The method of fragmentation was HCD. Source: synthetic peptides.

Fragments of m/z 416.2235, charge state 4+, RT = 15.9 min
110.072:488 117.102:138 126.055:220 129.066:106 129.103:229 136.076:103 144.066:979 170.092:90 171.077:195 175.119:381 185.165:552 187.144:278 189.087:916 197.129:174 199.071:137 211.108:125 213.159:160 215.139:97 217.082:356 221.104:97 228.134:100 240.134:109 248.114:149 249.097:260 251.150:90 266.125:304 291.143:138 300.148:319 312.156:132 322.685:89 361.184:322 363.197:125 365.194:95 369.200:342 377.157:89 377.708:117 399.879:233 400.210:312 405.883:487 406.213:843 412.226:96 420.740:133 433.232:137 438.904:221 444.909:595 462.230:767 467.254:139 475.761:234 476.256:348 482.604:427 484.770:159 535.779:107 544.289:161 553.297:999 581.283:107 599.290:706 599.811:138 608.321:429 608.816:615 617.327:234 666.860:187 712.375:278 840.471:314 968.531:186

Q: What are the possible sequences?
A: DTLVQHQKIHTGER
Estimated confidence: near certain, 99%

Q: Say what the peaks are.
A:
110.072: imm. H
175.119: y1
185.165: int LV-CO
187.144: int TL-CO
189.087: a2
197.129: int TL-H2O
199.071: b2-H2O
213.159: int LV
215.139: int TL
217.082: b2
228.134: int VQ
251.150: int IH
266.125: int QH
291.143: y5-H2O 2+
300.148: y5 2+
312.156: b3-H2O
361.184: y3
365.194: int VQH
369.200: y9 3+
412.226: y7-NH3 2+
420.740: y7 2+
444.909: y11 3+
462.230: y4
475.761: b8 2+
476.256: y8-NH3 2+
482.604: y12 3+
484.770: y8 2+
544.289: y9-H2O 2+
553.297: y9 2+
581.283: y5-H2O
599.290: y5
608.321: y10-H2O 2+
608.816: y10-NH3 2+
617.327: y10 2+
666.860: y11 2+
712.375: y6
840.471: y7
968.531: y8

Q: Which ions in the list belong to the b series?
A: b2 and b8.

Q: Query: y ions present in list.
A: y1, y3, y4, y5, y6, y7, y8, y9, y10, y11 and y12.